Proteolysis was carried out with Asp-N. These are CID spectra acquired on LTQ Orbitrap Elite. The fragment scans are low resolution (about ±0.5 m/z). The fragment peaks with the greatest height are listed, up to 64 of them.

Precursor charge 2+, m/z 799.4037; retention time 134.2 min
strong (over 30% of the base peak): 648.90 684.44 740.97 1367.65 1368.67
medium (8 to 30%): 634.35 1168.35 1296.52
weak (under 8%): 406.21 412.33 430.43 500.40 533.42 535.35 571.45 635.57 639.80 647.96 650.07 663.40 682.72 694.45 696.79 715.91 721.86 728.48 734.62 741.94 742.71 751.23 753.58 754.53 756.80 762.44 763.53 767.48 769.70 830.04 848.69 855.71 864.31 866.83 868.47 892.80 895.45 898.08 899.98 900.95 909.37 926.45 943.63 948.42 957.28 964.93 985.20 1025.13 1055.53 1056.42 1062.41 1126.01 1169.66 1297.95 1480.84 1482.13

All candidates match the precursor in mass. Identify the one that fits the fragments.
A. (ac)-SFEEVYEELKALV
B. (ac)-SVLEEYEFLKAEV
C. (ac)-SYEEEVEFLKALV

Selected: A, (ac)-SFEEVYEELKALV. Looking at matched b and y ions, we get 15 for A, 5 for B and 10 for C.

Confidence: confident, 99%
Labelled peaks:
406.21  b3
412.33  y4-H2O
430.43  y4
535.35  b4
634.35  b5
648.90  b10 2+
684.44  b11 2+
740.97  b12 2+
926.45  b7
1055.53  b8
1168.35  b9
1296.52  b10
1367.65  b11
1368.67  b11 M+1
1480.84  b12